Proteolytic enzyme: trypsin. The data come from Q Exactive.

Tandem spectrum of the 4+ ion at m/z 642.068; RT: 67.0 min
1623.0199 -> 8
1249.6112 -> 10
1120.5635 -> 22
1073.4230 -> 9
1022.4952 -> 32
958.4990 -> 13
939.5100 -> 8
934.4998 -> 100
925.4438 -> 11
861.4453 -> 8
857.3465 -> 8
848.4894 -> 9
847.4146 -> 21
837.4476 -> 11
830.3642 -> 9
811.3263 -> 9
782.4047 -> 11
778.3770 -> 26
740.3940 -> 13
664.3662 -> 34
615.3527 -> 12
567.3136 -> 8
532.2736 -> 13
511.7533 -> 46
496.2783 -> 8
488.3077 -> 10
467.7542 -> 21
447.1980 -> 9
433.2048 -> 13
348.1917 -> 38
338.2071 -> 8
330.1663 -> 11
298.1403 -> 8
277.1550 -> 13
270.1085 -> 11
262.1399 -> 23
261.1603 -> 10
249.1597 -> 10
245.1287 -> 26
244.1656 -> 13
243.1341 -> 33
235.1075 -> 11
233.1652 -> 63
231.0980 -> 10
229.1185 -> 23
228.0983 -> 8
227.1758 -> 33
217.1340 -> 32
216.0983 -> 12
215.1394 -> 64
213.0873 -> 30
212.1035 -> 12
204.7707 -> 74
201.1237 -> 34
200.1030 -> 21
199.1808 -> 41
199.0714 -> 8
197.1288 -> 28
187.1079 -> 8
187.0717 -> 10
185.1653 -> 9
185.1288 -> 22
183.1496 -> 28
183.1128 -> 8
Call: EILGTAQSVGC[Carbamidomethyl]TVEGEPPHDIIDK, probability 90%
Molecular formula: C109H177N29O40S
Monoisotopic mass: 2564.2428 Da
Intensity explained: 29%
Bonds covered: 9 of 23
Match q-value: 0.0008
Fragment ions: a2 215.14 | b2 243.13 | y2 262.14 | int(TVE) 330.17 | b3-H2O 338.21 | int(PPHD) 447.20 | y8++ 467.75 | y4 488.31 | b5-H2O 496.28 | y9++ 532.27 | b6-H2O 567.31 | y6 740.39 | b8-H2O 782.40 | y7 837.45 | y8 934.50 | y10 1120.56 | y11 1249.61